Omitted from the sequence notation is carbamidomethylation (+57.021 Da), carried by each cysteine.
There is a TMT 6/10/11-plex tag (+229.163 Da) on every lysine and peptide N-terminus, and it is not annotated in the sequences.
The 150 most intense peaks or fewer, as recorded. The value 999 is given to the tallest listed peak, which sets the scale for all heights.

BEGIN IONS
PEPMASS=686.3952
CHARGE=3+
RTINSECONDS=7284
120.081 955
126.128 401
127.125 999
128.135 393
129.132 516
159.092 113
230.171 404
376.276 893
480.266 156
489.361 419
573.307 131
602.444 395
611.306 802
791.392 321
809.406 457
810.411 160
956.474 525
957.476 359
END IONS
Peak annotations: 376.28 -> y1 +K, 489.36 -> y2 +L, 602.44 -> y3 +L, 480.27 -> b2 +SY, 611.31 -> b3 +M, 809.41 -> b5 +PT, 956.47 -> b6 +F, 791.39 -> b5-H2O, 120.08 -> immonium F, 230.17 -> intact tag, 126.13 -> reporter ion, 127.13 -> reporter ion, 128.14 -> reporter ion, 129.13 -> reporter ion, 810.41 -> b5 iso1, 957.48 -> b6 iso1
Plausible peptides:
  SYMPTFISDALLLK (confidence 99%)
Formula: C91[13C]8H159N17[15N]2O25S
Explained intensity: 97%
Cleavages seen: 7 of 13
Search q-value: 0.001
Taxon: Danio rerio
Residues the ladder does not order: S1-Y2, P4-T5, I7-L11

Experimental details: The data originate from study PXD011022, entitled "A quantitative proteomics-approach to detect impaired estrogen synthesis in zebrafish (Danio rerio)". The sample under study is from Danio rerio. Sample details: material: liver; time: 21 days exposure. Digestion: trypsin. Tandem mass spectra were obtained on Q Exactive.